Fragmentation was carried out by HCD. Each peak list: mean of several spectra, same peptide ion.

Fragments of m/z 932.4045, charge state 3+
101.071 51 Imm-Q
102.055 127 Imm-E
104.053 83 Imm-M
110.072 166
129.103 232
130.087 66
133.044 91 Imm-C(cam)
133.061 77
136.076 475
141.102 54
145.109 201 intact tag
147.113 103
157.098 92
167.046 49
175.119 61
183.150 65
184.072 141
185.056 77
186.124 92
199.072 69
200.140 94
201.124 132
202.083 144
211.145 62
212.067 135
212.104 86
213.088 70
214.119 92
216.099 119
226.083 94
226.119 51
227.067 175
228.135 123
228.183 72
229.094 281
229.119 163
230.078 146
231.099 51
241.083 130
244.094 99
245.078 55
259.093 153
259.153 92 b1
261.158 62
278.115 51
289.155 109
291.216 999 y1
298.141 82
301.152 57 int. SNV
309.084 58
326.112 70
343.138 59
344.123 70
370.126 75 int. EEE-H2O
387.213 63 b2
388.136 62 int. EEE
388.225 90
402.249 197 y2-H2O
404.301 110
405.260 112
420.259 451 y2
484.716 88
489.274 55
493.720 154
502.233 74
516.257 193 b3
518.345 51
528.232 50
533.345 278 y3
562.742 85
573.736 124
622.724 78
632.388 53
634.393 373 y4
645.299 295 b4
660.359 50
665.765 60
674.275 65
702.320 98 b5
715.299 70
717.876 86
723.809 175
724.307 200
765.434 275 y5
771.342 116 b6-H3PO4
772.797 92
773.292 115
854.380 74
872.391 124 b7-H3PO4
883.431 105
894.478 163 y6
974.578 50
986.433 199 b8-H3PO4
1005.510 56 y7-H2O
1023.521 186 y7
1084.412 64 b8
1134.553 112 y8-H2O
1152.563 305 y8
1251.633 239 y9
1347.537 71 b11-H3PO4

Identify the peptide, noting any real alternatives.
#1 [iTRAQ4plex]-NQEEGS[Phospho]TNC[Carbamidomethyl]SNVVEEEMTLEK[iTRAQ4plex] (confidence 85%)
#2 [iTRAQ4plex]-NQEEGST[Phospho]NC[Carbamidomethyl]SNVVEEEMTLEK[iTRAQ4plex] (confidence 10%)

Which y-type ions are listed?
y1, y2, y3, y4, y5, y6, y7, y8 and y9.